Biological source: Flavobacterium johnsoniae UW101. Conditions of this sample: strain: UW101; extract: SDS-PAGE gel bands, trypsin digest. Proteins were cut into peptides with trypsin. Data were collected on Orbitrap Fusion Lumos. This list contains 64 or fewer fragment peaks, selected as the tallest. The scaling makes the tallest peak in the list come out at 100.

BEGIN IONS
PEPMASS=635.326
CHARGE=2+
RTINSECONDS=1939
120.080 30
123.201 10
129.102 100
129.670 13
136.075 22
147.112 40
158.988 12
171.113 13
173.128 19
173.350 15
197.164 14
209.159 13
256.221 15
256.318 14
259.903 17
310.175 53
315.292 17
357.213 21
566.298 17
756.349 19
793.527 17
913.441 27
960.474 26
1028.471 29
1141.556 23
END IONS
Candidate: KLN(+0.98)GNFGLDYK
Probability correct: 0.99
Other possibilities: none
PTMs: deamidation on N3 | Chemical formula: C58H88N14O18 | Calculated monoisotopic mass: 1268.6401 Da | Order not shown by the fragments: G4-D9
Fragment ions: 120.08: immonium F | 129.10: y1-H2O | 136.08: immonium Y | 147.11: y1 | 171.11: internal GL | 310.18: y2 | 357.21: b3 | 913.44: y8 | 960.47: b9 | 1028.47: y9 | 1141.56: y10